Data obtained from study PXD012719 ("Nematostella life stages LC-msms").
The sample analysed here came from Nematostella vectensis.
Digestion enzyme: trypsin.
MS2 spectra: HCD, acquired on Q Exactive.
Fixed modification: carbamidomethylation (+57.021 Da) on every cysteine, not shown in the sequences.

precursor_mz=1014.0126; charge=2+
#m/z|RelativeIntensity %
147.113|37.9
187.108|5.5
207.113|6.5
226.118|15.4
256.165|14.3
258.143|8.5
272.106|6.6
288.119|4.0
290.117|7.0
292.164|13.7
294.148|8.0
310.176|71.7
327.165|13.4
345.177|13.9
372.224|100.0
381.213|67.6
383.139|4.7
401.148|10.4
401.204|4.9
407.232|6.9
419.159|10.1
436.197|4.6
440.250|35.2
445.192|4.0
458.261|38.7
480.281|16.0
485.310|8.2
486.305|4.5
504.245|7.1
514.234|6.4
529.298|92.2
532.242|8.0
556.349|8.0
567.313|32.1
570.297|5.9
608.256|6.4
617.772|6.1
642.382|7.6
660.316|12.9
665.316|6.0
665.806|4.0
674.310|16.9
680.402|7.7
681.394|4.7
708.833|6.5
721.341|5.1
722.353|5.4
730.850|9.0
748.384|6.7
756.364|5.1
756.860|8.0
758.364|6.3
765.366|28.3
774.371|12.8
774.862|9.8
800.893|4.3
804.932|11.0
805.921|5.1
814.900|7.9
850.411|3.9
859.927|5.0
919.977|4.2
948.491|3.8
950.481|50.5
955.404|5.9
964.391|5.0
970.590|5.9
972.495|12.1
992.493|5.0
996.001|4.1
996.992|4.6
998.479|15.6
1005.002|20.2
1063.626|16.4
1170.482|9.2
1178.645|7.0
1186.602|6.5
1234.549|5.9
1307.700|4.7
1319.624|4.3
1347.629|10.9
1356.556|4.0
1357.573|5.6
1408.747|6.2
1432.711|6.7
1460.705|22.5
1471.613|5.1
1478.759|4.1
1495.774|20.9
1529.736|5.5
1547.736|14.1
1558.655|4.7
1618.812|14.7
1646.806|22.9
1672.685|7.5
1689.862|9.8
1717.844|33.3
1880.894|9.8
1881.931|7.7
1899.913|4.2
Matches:
1. MGTELSTEDRNLLSVAYK: confident, 99%
Modifications: none
Monoisotopic mass: 2026.0041 Da
Precursor mass error: +3.2 ppm
Protein: 14-3-3 domain-containing protein (NEMVEDRAFT_v1g104509, A7S4S2)
Precursor neutral mass: 2026.011 Da
Residues whose order the peaks leave open: R10-N11
Peaks accounted for: y1 at 147.113; int(SV) at 187.108; int(SVA) at 258.143; b3-H2O at 272.106; int(GTE) at 288.119; b3 at 290.117; y2-H2O at 292.164; y2 at 310.176; y3 at 381.213; b4-H2O at 401.148; int(GTEL) at 401.204; b4 at 419.159; y4 at 480.281; a5 at 504.245; b5-H2O at 514.234; b5 at 532.242; y5 at 567.313; b11^2 at 617.772; b12-NH3^2 at 665.806; b12^2 at 674.310; y6 at 680.402; b13^2 at 730.850; y13^2 at 748.384; b14-H2O^2 at 765.366; b14^2 at 774.371; y14^2 at 804.932; b15-H2O^2 at 814.900; y16^2 at 919.977; y17^2 at 948.491; b9 at 964.391; precursor-H2O^2 at 1005.002; y9 at 1063.626; y10 at 1178.645; y11 at 1307.700; a12 at 1319.624; b12 at 1347.629; y12 at 1408.747; a13 at 1432.711; b13 at 1460.705; y13-NH3 at 1478.759; y13 at 1495.774; b14-H2O at 1529.736; b14 at 1547.736; a15 at 1618.812; b15 at 1646.806; b16 at 1717.844; b17 at 1880.894